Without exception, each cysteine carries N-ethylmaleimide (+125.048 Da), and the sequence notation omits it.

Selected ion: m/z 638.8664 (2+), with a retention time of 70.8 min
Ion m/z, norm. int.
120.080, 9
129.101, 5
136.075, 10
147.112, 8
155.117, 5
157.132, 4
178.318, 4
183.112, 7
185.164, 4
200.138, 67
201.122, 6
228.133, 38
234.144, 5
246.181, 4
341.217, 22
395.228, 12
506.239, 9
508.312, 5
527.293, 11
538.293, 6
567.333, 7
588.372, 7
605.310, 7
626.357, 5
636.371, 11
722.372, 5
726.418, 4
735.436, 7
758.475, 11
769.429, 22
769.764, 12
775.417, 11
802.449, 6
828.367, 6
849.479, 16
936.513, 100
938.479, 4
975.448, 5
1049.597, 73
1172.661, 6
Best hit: NLISNVQITFK (prob. 0.99)
PTMs: none
Formula: C58H97N15O17
Theoretical neutral mass: 1275.7187 Da
Explained intensity: 72%
Bond coverage: 8 of 10
Measured neutral mass: 1275.718 Da
Peak identities: 936.513 y8, 1049.597 y9, 200.138 a2, 228.133 b2, 341.217 b3, 769.429 b7, 849.479 y7, 395.228 y3, 636.371 y5, 120.080 imm(F), 147.112 y1, 183.112 internal-IS-H2O, 735.436 y6, 201.122 internal-IS, 508.312 y4, 129.101 y1-H2O

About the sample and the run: Species in the dataset: Yarrowia lipolytica and Rhodotorula toruloides. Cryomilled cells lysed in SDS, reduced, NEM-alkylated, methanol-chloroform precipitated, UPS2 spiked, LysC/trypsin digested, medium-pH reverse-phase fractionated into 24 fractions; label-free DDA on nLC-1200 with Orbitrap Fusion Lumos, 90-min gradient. Sample details: strain: IFO0880; material: cells; method: label-free data-dependent acquisition, Orbitrap Fusion Lumos. Protease used: trypsin. Tandem mass spectra were obtained by HCD.